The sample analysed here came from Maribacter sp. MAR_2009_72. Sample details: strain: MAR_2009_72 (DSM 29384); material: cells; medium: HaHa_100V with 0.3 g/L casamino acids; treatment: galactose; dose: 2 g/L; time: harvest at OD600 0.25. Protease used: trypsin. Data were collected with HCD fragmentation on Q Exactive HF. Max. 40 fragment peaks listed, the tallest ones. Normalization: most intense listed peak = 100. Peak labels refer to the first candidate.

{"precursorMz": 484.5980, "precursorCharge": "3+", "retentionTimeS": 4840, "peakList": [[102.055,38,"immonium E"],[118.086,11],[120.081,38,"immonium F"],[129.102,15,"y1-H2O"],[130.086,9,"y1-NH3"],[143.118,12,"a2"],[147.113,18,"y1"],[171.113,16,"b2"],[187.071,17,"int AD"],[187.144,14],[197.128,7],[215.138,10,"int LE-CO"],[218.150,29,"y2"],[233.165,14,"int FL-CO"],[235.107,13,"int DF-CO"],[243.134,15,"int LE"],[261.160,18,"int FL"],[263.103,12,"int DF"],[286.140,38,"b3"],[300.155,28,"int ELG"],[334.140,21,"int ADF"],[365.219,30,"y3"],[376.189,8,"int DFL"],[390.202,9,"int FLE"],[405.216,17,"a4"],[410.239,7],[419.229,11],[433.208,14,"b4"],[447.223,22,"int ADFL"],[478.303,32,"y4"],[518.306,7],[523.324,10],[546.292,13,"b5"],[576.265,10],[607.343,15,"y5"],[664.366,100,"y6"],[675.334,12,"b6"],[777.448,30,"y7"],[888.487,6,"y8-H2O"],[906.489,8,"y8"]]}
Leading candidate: VADFLELGELFAK
Probability correct: 99%
Other candidates: n/a
Formula: C69H106N14O20
Theoretical neutral mass: 1450.7708 Da
Precursor mass error: +1.0 ppm
Matched intensity: 90%
Backbone bonds with an ion: 11 of 12
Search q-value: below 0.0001